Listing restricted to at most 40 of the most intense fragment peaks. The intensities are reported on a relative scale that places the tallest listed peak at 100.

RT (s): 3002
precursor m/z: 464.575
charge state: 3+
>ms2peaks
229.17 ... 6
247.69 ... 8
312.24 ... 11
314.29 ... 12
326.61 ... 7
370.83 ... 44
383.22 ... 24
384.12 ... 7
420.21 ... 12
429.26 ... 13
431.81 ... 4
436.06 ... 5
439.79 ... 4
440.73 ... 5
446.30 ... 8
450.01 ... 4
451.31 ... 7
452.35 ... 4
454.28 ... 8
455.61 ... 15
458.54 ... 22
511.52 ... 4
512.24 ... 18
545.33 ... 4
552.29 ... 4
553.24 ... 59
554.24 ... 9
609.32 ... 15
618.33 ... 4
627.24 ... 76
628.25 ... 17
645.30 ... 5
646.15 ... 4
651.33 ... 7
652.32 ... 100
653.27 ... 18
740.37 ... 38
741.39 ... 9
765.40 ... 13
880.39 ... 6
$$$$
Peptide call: (+304.21)-C(+45.99)VVIDEAHR (high, 99%)
Modifications: a TMTpro tag on the N-terminus and methylthio (MMTS) blocking on C1
Explained intensity: 83%
Bonds covered: 8 of 8
Protein match: Chromodomain-helicase-DNA-binding protein 7 (CHD7, Q9P2D1)
Protein positions: 1101-1109
Species: Homo sapiens
Residues the ladder does not order: none
Peak annotations: y2 (312.24), y5²⁺ (314.29), y6²⁺ (370.83), y3 (383.22), y3+i (384.12), y7²⁺ (420.21), b5-H2O²⁺ (431.81), b5²⁺ (440.73), b1 (454.28), precursor-H2O³⁺ (458.54), y4 (512.24), b2 (553.24), b2+i (554.24), b8²⁺ (609.32), y5 (627.24), y5+i (628.25), b3 (652.32), b3+i (653.27), y6 (740.37), y6+i (741.39), b4 (765.40), b5 (880.39)

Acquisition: Organism(s): Homo sapiens. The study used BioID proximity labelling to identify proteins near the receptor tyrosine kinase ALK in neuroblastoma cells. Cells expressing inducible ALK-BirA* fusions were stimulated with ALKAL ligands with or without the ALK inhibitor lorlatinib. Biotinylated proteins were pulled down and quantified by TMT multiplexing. The sample: strain: neuroblastoma cell line expressing inducible ALK-BirA*; material: cells; extract: streptavidin pull-down of biotinylated proteins. Digestion of the proteins employed trypsin. These are CID spectra acquired on Orbitrap Fusion Lumos. Expect fragment mass errors of up to 0.5 m/z.